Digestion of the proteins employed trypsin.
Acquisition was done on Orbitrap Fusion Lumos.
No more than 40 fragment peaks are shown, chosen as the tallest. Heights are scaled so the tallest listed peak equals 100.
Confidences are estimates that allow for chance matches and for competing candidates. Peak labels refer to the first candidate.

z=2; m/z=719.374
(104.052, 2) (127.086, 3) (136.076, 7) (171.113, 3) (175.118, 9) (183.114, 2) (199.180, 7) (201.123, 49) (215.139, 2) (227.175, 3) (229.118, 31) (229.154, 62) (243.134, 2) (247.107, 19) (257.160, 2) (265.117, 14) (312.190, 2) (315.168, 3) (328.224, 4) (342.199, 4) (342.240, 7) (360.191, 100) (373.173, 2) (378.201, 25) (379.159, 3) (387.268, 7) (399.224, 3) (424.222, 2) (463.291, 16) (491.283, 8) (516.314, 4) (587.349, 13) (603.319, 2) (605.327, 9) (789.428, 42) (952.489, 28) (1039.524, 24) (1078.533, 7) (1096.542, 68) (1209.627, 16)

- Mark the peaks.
  y1 +R 175.118
y3 +LV 387.268
y4 +E 516.314
y5 +A 587.349
y7 +AM 789.428
y8 +Y 952.489
y9 +S 1039.524
y10 +G 1096.542
y11 +I 1209.627
b2 +DL 229.118
b3 +I 342.199
b4 +G 399.224
y2-NH3 257.160
y10-H2O 1078.533
a2 201.123
internal-IG 171.113
internal-LI-CO 199.180
internal-EL-CO 215.139
internal-LI 227.175
internal-EL 243.134
internal-GSYA 379.159
Imm-M 104.052
Imm-Y 136.076

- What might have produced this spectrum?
  DLIGSYAMAELVR
How sure: 0.99

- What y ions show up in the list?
  y1, y3, y4, y5, y7, y8, y9, y10 and y11.

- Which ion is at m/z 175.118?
  It is y1 at m/z 175.118: the last residue (R), charge 1+.

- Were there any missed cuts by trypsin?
  There are none.